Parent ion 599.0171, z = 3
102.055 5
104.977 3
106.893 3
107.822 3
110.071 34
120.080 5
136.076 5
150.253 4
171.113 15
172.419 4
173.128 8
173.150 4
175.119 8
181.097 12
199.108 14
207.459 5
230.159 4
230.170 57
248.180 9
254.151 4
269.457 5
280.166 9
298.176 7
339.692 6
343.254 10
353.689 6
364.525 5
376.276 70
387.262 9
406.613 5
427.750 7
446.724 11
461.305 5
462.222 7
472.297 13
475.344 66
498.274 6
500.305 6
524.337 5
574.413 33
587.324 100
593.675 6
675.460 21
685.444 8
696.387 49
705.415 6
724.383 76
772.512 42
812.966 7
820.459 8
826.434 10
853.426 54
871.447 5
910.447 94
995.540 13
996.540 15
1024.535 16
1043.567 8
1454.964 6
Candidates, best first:
  [TMT6plex]-LEDHEGLPTVVK[TMT6plex] [99%]
Elemental formula: C75[13C]8H137N17[15N]2O24
Explained intensity: 77%
Bond coverage: 11 of 11
Protein's organism: Canis lupus
Order not shown by the fragments: none
Matched peaks: y1 at 376.276, y2 at 475.344, y3 at 574.413, y4 at 675.460, y5 at 772.512, b1 at 343.254, b2 at 472.297, b3 at 587.324, b4 at 724.383, b5 at 853.426, b6 at 910.447, b4-H2O 2+ at 353.689, b6-H2O 2+ at 446.724, a4 at 696.387, internal GL at 171.113, internal PT-H2O at 181.097, internal PT at 199.108, internal PTV-H2O at 280.166, internal PTV at 298.176, E immonium at 102.055, H immonium at 110.071, intact tag at 230.170

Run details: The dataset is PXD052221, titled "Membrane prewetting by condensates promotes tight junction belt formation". Species of origin: Canis lupus familiaris. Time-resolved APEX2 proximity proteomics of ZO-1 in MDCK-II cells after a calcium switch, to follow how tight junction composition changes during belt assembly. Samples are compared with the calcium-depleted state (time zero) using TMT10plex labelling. The protease used was trypsin. Instrument used: Orbitrap Fusion Lumos.